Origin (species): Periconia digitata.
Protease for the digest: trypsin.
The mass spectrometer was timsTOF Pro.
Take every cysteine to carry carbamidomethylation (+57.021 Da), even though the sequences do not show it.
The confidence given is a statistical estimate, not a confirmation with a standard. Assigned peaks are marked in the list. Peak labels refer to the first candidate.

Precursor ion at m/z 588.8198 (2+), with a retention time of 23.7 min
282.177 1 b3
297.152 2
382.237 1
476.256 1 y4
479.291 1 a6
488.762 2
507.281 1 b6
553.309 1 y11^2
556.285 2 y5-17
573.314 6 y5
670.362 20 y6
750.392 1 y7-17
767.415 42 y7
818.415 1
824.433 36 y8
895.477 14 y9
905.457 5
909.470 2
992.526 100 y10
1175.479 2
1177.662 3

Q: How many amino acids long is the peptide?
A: A total of 12 residues.

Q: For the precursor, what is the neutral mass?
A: Applying (m/z − 1.00728) × 2 yields 1175.625 Da.

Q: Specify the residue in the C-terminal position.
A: Arginine, i.e. R.

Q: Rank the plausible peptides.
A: ALPAGPPPPGFR (0.99)

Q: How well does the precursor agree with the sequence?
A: With a calculated m/z of 588.8298, the error comes to -17.1 ppm.

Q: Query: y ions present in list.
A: y4, y5, y6, y7, y8, y9, y10 and y11.